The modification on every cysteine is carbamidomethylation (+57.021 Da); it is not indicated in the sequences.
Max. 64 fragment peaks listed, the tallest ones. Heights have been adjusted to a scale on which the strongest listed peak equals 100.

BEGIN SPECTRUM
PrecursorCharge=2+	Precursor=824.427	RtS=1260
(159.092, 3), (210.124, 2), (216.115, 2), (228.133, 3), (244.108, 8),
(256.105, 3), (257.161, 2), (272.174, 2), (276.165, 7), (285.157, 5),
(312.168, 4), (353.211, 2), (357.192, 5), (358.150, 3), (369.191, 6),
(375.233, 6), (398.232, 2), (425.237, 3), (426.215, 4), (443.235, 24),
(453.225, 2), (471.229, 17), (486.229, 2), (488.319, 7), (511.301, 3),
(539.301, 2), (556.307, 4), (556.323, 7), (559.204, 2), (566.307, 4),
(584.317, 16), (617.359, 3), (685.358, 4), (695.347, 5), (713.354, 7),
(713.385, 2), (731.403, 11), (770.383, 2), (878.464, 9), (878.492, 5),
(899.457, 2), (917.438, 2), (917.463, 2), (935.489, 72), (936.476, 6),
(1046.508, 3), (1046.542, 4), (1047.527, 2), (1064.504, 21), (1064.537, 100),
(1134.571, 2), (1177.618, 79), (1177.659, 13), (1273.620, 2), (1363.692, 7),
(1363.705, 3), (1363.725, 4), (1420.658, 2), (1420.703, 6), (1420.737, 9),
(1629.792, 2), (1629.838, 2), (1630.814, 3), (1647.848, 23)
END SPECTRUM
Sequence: GGLGWLEGFNELVTR (confidence 0.99)
PTMs: none
Formula: C75H114N20O22
Theoretical neutral mass: 1646.8417 Da
Matched intensity: 79%
Backbone bonds with an ion: 11 of 14
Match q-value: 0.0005
Measured neutral mass: 1646.839 Da
Ion assignments: W immonium 159.092; b3-H2O 210.124; int(GW-CO) 216.115; b3 228.133; int(GW) 244.108; a4 257.161; y2 276.165; b4 285.157; int(LGW) 357.192; y3 375.233; a5 443.235; b5-H2O 453.225; b5 471.229; y4 488.319; a6 556.323; b6-H2O 566.307; b6 584.317; y5 617.359; b7-H2O 695.347; b7 713.354; y6-H2O 713.385; y6 731.403; b8 770.383; y7 878.464; b9-H2O 899.457; b9 917.463; y8 935.489; y9-H2O 1046.542; y9-NH3 1047.527; y9 1064.537; y10 1177.618; b12 1273.620; y11 1363.705; y12 1420.737; precursor 1647.848

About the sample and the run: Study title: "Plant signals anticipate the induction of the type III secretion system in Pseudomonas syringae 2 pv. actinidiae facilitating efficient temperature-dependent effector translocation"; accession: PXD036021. Sample origin: Pseudomonas syringae. Sample details: material: culture supernatant (secretome); medium: hrp-inducing minimal medium (HIM). The peptides come from proteins digested with trypsin. The measurements were made on TripleTOF 5600.